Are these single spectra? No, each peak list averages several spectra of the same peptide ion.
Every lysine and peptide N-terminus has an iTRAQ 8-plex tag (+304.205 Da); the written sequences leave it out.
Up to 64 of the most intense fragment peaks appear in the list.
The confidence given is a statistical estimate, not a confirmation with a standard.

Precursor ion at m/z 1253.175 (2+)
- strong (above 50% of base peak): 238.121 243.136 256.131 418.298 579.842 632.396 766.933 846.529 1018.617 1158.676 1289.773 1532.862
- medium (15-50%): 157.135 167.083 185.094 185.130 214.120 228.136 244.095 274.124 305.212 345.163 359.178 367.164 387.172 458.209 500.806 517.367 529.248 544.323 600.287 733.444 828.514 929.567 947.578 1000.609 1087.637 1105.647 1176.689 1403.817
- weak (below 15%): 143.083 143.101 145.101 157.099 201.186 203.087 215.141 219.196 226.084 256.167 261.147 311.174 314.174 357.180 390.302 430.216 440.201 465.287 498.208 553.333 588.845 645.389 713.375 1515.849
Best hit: IVDTLTASALNEPSAMAAALEL (0.99)
Modifications: only the fixed ones
Chemical formula: C102[13C]7H185N26[15N]O37S
Calculated mass: 2504.3351 Da
Source protein: Malonyl CoA-acyl carrier protein transacylase (fabD, P0AAI9)
Taxon: Escherichia coli
Order not fixed by the main ion series: P13-L20, E21-L22
What each peak is: 143.083 (int AA), 157.099 (int PS-CO), 157.135 (int AL-CO), 167.083 (int PS-H2O), 185.094 (int PS), 185.130 (int AL), 203.087 (int AM), 214.120 (int AAA), 215.141 (int TL), 226.084 (int NE-H2O), 228.136 (int LN), 238.121 (int PSA-H2O), 243.136 (y2-H2O), 244.095 (int NE), 256.131 (int PSA), 256.167 (int AAL), 261.147 (y2), 274.124 (int AMA), 305.212 (whole tag), 314.174 (int ALE), 345.163 (int AMAA), 357.180 (int LNE), 387.172 (int PSAM), 390.302 (a1), 418.298 (b1), 458.209 (int PSAMA), 517.367 (b2), 529.248 (int PSAMAA), 632.396 (b3), 733.444 (b4), 828.514 (b5-H2O), 846.529 (b5), 929.567 (b6-H2O), 947.578 (b6), 1000.609 (b7-H2O), 1018.617 (b7), 1087.637 (b8-H2O), 1105.647 (b8), 1158.676 (b9-H2O), 1176.689 (b9), 1289.773 (b10), 1403.817 (b11), 1532.862 (b12)

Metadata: Sample: Escherichia coli. Which fragmentation method? HCD.